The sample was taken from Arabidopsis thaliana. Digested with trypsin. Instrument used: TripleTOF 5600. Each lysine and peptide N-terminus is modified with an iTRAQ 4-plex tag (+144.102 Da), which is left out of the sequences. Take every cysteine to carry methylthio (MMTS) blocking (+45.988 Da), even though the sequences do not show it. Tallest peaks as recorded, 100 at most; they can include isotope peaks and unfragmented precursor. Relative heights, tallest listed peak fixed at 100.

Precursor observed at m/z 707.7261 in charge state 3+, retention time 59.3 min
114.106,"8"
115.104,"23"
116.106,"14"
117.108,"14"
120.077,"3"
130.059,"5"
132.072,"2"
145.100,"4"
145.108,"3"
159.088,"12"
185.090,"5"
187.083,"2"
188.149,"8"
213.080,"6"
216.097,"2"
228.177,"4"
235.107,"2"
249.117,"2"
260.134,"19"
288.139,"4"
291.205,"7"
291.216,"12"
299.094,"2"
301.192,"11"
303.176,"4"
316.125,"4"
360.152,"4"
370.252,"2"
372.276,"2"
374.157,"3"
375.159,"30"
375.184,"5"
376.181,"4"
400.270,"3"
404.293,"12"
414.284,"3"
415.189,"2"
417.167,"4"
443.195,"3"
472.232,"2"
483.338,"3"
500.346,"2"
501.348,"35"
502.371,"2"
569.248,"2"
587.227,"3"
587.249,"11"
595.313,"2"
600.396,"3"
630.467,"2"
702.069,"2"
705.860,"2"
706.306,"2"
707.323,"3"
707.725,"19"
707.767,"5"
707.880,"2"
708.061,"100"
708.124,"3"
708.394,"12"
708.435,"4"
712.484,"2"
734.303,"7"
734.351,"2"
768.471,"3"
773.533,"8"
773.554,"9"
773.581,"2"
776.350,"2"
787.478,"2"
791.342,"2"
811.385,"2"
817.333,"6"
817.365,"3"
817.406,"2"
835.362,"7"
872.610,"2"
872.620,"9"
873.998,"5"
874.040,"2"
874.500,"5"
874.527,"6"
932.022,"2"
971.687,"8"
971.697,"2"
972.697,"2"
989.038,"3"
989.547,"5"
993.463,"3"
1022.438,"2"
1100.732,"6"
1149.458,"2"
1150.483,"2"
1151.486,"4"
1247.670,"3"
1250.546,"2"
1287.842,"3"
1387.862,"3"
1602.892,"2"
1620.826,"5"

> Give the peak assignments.
- y1, 291.216
- y2, 404.293
- y3, 501.348
- y4, 773.554
- y5, 872.620
- y6, 971.687
- y7, 1100.732
- y9, 1387.862
- y12²⁺, 873.998
- b1, 260.134
- b2, 375.159
- b4, 587.249
- b5, 734.303
- b6, 835.362
- b8, 1150.483
- b11, 1620.826
- b6-H2O, 817.333
- p³⁺, 707.725
- internal VK, 372.276
- whole tag, 145.108
- reporter ion, 114.106
- reporter ion, 115.104
- reporter ion, 116.106
- reporter ion, 117.108
- y12²⁺ isotope, 874.500
- y6 isotope, 972.697

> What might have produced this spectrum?
DDPDFTWEVVKPLK
Match probability: 99%

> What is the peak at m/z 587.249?
m/z 587.249 is assigned as b4, that is, the first 4 residues (DDPD), charge 1+.

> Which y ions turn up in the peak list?
y1, y2, y3, y4, y5, y6, y7, y9 and y12.